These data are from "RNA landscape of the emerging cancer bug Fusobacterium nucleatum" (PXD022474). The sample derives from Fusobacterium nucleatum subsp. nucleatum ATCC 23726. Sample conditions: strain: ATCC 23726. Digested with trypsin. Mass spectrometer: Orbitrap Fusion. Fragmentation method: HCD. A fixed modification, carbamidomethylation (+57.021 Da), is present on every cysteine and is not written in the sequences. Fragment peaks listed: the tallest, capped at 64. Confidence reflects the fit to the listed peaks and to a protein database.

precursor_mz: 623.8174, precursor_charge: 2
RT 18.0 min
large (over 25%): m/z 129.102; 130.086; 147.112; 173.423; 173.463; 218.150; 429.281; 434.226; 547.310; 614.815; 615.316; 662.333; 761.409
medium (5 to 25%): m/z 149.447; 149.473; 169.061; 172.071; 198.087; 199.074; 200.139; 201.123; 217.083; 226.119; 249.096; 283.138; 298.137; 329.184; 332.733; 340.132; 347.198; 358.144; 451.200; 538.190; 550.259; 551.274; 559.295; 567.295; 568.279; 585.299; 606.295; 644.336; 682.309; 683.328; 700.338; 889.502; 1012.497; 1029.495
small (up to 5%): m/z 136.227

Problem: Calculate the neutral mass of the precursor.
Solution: 1245.620 Da, calculated as (m/z − 1.00728) × 2.

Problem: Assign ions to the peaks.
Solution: 147.112 = y1, 218.150 = y2, 347.198 = y3, 434.226 = y4, 547.310 = y5, 662.333 = y6, 761.409 = y7, 889.502 = y8, 559.295 = y11++, 585.299 = b6, 700.338 = b7, 1029.495 = b10, 129.102 = y1-H2O, 130.086 = y1-NH3, 200.139 = y2-H2O, 201.123 = y2-NH3, 329.184 = y3-H2O, 644.336 = y6-H2O, 169.061 = b2-H2O, 567.295 = b6-H2O, 568.279 = b6-NH3, 682.309 = b7-H2O, 614.815 = precursor-H2O++, 172.071 = internal-GN, 217.083 = internal-SE, 615.316 = precursor-H2O++ iso1

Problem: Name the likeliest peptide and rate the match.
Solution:
  EGGNKVDISEAK (prob. 99%)

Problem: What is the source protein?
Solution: Electron transfer flavoprotein FAD-binding domain protein (etfA, D5RDU7), residues 259 to 270.

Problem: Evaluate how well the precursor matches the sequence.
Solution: m/z calculated: 623.8173. Resulting error: +0.1 ppm.

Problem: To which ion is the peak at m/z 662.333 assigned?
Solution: Assignment for m/z 662.333: y6, i.e. the last 6 residues (DISEAK), charge 1+.

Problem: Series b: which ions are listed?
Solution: b6, b7 and b10.